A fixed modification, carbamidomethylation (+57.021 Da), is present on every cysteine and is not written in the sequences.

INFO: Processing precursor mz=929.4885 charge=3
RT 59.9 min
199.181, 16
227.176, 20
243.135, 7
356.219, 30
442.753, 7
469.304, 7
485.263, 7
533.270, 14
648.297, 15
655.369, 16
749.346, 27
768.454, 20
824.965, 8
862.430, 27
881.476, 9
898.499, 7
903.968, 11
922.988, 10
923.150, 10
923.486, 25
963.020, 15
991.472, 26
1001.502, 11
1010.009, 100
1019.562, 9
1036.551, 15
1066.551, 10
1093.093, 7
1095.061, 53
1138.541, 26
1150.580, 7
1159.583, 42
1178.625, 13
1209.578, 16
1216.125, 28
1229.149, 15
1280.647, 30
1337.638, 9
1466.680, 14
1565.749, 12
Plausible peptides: {"ILEIEGLPDLKVEQAFELTDASAER": 0.99}
PTMs: none
Elemental formula: C123H200N30O43
Calculated mass: 2785.4386 Da
Precursor mass error: +1.8 ppm
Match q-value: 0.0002
Protein: Aconitate hydratase B (acnB, P36683)
Protein positions: 578-602
Residues the ladder does not order: P8-D9, L10-K11, A21-R25
Ions assigned:
199.181, 16 a2
227.176, 20 b2
243.135, 7 internal LE
356.219, 30 b3
442.753, 7 ?
469.304, 7 b4
485.263, 7 internal LEIE
533.270, 14 y5
648.297, 15 y6
655.369, 16 b6
749.346, 27 y7
768.454, 20 b7
824.965, 8 b15++
862.430, 27 y8
881.476, 9 ?
898.499, 7 b16++
903.968, 11 y16++
922.988, 10 ?
923.150, 10 ?
923.486, 25 prec-H2O+++
963.020, 15 b17++
991.472, 26 y9
1001.502, 11 y18-NH3++
1010.009, 100 y18++
1019.562, 9 b18++
1036.551, 15 ?
1066.551, 10 y19++
1093.093, 7 ?
1095.061, 53 y20++
1138.541, 26 y10
1150.580, 7 y21-H2O++
1159.583, 42 y21++
1178.625, 13 ?
1209.578, 16 y11
1216.125, 28 y22++
1229.149, 15 ?
1280.647, 30 y23++
1337.638, 9 y12
1466.680, 14 y13
1565.749, 12 y14

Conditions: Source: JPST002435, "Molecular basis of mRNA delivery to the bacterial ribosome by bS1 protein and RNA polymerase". Origin (species): Escherichia coli. Conditions of this sample: fraction: peptide SEC fraction 6. The protein sample was treated with trypsin for digestion. The spectra come from Orbitrap Fusion Lumos, and fragmentation was by HCD.